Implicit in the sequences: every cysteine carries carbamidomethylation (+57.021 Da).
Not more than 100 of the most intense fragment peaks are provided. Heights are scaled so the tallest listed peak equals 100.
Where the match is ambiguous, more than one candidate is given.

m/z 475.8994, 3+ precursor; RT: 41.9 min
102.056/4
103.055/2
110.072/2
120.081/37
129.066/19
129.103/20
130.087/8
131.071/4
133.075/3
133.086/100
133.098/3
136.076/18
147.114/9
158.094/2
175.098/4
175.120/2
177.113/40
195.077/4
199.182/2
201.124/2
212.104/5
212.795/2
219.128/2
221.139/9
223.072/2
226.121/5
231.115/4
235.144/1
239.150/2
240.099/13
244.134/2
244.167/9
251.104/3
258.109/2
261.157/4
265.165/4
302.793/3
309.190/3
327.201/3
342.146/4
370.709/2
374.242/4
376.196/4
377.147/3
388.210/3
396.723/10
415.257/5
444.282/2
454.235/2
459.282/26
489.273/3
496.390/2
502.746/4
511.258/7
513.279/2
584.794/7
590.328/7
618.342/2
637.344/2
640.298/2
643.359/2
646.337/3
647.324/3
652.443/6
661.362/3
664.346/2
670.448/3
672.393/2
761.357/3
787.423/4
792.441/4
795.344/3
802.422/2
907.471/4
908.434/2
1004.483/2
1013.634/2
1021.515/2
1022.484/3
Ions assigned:
y1: 147.11
y2: 261.16
y3: 374.24
y4: 489.27
y6: 792.44
y6^2: 396.72
y7: 907.47
y7^2: 454.24
y8: 1021.52
y8^2: 511.26
y9^2: 584.79
b2: 258.11
b10^2: 640.30
y1-H2O: 129.10
y1-NH3: 130.09
y2-NH3: 244.13
y6-NH3^2: 388.21
y8-NH3: 1004.48
y8-NH3^2: 502.75
b2-H2O: 240.10
a1: 102.06
int(FND): 377.15
Imm-F: 120.08
Candidates:
1. EQFNDFRDLNK: 99%
Modifications: none
Formula: C62H92N18O21
Precursor error: +5.6 ppm
Share of listed intensity explained: 30%
Backbone bonds with an ion: 8 of 10
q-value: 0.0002

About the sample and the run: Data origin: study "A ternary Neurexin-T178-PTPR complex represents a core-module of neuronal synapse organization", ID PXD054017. Species listed for the study: Mus musculus and Rattus norvegicus. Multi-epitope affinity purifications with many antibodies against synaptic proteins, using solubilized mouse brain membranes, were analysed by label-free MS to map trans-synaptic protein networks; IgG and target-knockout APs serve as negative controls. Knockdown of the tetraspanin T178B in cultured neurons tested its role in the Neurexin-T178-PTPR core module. Digestion protease: trypsin. The data were collected using HCD fragmentation.